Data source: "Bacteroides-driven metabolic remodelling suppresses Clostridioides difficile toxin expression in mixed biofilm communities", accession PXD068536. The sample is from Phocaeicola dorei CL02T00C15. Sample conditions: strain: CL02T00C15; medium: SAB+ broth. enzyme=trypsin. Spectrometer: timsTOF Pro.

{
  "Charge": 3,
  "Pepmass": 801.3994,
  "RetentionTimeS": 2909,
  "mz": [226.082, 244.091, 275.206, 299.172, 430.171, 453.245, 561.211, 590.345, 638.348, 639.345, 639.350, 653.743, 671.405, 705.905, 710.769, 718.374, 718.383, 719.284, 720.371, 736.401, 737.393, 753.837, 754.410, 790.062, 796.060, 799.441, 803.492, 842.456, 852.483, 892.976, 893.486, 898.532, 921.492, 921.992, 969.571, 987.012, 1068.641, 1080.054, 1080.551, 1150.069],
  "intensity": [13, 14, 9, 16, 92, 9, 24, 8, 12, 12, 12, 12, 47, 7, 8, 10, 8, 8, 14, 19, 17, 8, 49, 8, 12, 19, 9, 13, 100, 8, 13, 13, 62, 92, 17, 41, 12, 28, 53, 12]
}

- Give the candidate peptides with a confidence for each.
  NEWMGTSWDVQVANLPEAVKK
Reliability: confident, 99%

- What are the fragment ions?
  921.992 (y17^2+ M+1), 430.171 (b3), 921.492 (y17^2+), 1080.551 (y19^2+ M+1), 671.405 (y6), 987.012 (y18^2+), 1080.054 (y19^2+), 561.211 (b4), 969.571 (y9), 299.172 (internal QVA), 720.371 (y19^3+), 244.091 (b2), 898.532 (y8), 226.082 (b2-H2O), 842.456 (y15^2+), 1068.641 (y10), 275.206 (y2), 892.976 (y16^2+), 590.345 (y11-NH3^2+), 719.284 (b6), 705.905 (y13^2+)